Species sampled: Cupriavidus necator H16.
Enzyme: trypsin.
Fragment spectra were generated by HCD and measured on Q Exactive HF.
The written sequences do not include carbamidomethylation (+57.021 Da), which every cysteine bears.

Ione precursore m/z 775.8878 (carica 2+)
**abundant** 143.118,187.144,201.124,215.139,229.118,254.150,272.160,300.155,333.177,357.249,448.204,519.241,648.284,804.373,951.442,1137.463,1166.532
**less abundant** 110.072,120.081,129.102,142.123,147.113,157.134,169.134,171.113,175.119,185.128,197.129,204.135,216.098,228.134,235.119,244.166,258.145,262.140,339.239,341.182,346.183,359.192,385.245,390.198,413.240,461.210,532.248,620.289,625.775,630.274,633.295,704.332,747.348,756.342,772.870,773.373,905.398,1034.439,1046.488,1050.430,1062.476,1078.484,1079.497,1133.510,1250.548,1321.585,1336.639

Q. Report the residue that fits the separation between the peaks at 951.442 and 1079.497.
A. The gap comes to 128.055. The residue that fits is glutamine (Q), residue mass 128.059.

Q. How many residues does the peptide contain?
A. It contains 15 residues.

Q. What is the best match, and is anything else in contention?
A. LTGISQFGVEAN(deam)ADK
How sure: 99%

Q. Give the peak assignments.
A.
1166.532 → y11
143.118 → int(GI-28)
804.373 → y8
254.150 → b3-18
951.442 → y9
357.249 → a4
300.155 → int(VEA)
448.204 → y4
201.124 → int(IS)
272.160 → b3
215.139 → b2
519.241 → y5
229.118 → int(VE)
648.284 → y6
187.144 → a2
333.177 → y3
1336.639 → y13
171.113 → int(GI)
216.098 → int(SQ)
1079.497 → y10
1062.476 → y10-17
262.140 → y2
147.113 → y1
747.348 → y7
385.245 → b4
120.081 → Imm-F
197.129 → b2-18
129.102 → y1-18
630.274 → y6-18
258.145 → int(GIS)
359.192 → int(TGIS)
244.166 → a3

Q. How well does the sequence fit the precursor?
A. Expected m/z 775.8885; deviation -0.9 ppm.

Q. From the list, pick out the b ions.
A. b2, b3 and b4.

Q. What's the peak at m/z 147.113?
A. The annotation at m/z 147.113 is y1, which stands for the last residue (K), charge 1+.